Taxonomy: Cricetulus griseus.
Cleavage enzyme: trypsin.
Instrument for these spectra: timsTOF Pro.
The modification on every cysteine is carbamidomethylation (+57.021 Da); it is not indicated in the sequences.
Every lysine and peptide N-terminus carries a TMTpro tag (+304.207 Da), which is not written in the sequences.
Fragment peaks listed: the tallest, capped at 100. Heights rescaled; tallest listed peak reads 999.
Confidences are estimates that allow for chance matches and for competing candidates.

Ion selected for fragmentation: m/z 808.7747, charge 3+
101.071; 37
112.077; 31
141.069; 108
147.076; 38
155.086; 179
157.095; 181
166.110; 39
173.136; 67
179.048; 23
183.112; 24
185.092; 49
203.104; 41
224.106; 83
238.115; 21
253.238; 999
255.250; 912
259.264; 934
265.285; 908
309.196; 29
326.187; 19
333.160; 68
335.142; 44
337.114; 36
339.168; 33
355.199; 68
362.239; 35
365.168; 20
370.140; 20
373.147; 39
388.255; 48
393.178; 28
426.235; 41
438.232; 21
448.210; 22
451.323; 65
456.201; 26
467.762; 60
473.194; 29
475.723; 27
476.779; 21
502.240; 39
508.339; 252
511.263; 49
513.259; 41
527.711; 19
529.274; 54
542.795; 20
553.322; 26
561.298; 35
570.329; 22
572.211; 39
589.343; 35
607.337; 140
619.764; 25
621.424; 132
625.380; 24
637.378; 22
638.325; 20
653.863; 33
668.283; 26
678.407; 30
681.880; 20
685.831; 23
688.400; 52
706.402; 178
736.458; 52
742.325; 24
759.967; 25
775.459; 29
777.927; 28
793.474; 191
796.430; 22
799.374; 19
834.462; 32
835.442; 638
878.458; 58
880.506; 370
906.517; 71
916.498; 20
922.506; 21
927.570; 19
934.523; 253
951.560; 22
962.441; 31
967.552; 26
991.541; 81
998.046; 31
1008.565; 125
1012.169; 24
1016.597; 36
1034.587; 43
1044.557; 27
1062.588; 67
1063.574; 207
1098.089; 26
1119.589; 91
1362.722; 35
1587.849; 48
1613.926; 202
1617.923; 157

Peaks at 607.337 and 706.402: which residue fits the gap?
gap=99.065; residue=valine (V); residue mass=99.068

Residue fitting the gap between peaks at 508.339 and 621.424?
The two peaks differ by 113.085; this matches leucine or isoleucine (L/I), residue mass 113.084.

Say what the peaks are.
  101.071 imm Q
  355.199 internal-GPSL
  362.239 b1
  426.235 internal-PSLQ
  451.323 y1
  508.339 y2
  607.337 b4
  621.424 y3
  678.407 a5
  681.880 y11^2+
  688.400 b5-H2O
  706.402 b5
  736.458 y4
  775.459 y5-H2O
  793.474 y5
  835.442 b6
  880.506 y6
  906.517 a7
  916.498 b7-H2O
  934.523 b7
  991.541 y7-NH3
  1008.565 y7
  1034.587 a8
  1044.557 b8-H2O
  1062.588 b8
  1119.589 b9

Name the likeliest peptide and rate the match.
GTGSVEVQGPSLQSGDIGK
Confidence: very strong

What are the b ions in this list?
b1, b4, b5, b6, b7, b8 and b9.

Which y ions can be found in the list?
y1, y2, y3, y4, y5, y6, y7 and y11.

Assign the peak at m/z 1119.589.
m/z 1119.589 is identified as b9, representing the first 9 residues (GTGSVEVQG), charge 1+.

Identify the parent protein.
Neuroblast differentiation-associated protein AHNAK isoform X20 (Ahnak, A0A9J7GVT0), residues 288 to 306 (other genes whose proteins hold it: 1).